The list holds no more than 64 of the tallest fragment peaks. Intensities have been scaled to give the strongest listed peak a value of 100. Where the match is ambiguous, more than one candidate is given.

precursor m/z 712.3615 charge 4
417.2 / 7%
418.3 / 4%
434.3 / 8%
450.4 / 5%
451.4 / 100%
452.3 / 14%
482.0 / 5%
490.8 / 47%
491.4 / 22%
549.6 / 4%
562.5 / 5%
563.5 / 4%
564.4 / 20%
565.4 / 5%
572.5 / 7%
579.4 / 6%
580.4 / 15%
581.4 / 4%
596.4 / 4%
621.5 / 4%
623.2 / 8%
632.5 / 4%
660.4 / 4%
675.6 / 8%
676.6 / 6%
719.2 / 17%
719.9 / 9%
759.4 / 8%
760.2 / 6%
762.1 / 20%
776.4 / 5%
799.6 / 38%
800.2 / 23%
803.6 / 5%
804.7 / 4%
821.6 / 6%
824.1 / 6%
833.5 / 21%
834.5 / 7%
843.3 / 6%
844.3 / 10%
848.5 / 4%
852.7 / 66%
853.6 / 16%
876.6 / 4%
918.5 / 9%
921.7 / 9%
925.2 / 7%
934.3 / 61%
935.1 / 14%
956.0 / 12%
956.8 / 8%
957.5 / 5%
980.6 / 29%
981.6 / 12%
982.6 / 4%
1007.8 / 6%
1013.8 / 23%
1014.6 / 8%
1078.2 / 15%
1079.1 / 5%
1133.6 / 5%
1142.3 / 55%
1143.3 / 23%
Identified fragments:
451.4	y1 +K[iTRAQ8plex]
564.4	y2 +L
821.6	y4 +EQ
759.4	y10++
824.1	y11++ +E
852.7	y12++ +G
934.3	y13++ +Y
1007.8	y14++ +F
491.4	b2 +[iTRAQ8plex]-EG
719.2	b5 +GGN
833.5	b6 +N
980.6	b7 +F
490.8	b7++
921.7	b14++
1013.8	b16++ +AL
1078.2	b17++ +E
1142.3	b18++ +Q
434.3	b1 or y1-NH3
452.3	y1 iso1
565.4	y2 iso1
834.5	b6 iso1
981.6	b7 iso1
Best candidate: [iTRAQ8plex]-EGGGNNFYGEEM[Oxidation]VHALEQLK[iTRAQ8plex]
Posterior probability: 0.99
PTMs: an iTRAQ 8-plex tag on the N-terminus, oxidation on M12 and an iTRAQ 8-plex tag on K20 | Molecular formula: C110[13C]14H192N32[15N]2O40S | Monoisotopic mass: 2845.4166 Da | Precursor error: +0.1 ppm | Bond coverage: 12 of 19 | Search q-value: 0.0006 | Protein match: Glutathione synthetase (Gss, P46413) | Order not shown by the fragments: E1-G2, G3-N5, E11-H14, A15-L16

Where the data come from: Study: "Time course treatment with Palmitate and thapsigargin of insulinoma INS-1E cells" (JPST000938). The sample was obtained from Rattus rattus. Experimental condition: material: INS-1E insulinoma cells; strain: INS-1E. The protease here was trypsin. Acquisition: CID on LTQ Orbitrap Velos. The fragment scans are low resolution (about ±0.5 m/z).